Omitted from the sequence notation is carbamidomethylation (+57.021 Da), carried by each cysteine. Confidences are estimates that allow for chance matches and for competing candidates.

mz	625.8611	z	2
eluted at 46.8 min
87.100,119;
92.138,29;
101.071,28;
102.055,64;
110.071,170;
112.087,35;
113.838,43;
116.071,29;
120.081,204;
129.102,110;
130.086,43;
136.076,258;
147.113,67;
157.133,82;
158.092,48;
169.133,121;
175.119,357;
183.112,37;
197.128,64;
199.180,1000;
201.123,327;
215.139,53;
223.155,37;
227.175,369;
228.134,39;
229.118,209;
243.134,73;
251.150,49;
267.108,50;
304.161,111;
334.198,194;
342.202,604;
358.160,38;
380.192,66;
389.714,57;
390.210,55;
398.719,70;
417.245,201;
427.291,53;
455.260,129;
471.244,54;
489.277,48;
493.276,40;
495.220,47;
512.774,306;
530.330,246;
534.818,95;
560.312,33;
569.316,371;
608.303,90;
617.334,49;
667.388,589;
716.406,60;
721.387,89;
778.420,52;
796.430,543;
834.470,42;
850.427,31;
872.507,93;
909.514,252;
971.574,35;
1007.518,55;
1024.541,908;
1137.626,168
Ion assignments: y1 = 175.119, y2 = 304.161, y3 = 417.245, y4 = 530.330, y5 = 667.388, y5^2+ = 334.198, y6 = 796.430, y6^2+ = 398.719, y7 = 909.514, y7^2+ = 455.260, y8 = 1024.541, y8^2+ = 512.774, y9 = 1137.626, y9^2+ = 569.316, b2 = 227.175, b3 = 342.202, b6 = 721.387, b7 = 834.470, y1-NH3 = 158.092, y6-H2O = 778.420, y6-H2O^2+ = 389.714, y6-NH3^2+ = 390.210, y8-NH3 = 1007.518, y9-H2O^2+ = 560.312, a2 = 199.180, LD-CO internal = 201.123, IE-CO internal = 215.139, HL-CO internal = 223.155, LD internal = 229.118, IE internal = 243.134, HL internal = 251.150, EH internal = 267.108, DIE internal = 358.160, IEH internal = 380.192, LDIE internal = 471.244, IEHL internal = 493.276, DIEH internal = 495.220, imm. E = 102.055, imm. H = 110.071, imm. R-NH3 = 112.087
Proposed peptide: ILDIEHLLER (0.99)
PTMs: none
Elemental formula: C56H95N15O17
Error: +3.7 ppm
Intensity explained: 82%
Bonds covered: 9 of 9
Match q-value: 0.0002
Protein: ABC transporter related protein (Cthe_1862, A3DGK4)
Species: Acetivibrio thermocellus
Order not shown by the fragments: none

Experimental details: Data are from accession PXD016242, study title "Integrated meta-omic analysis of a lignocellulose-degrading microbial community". Conditions of this sample: organism: SEM1b microbial consortium (Ruminiclostridium thermocellum, Coprothermobacter proteolyticus, Methanothermobacter thermautotrophicus and others); material: cells from culture; medium: spruce cellulose medium; time: 23 h. The proteins were cleaved with trypsin. Peptides were fragmented with HCD and the spectra were recorded on Q Exactive.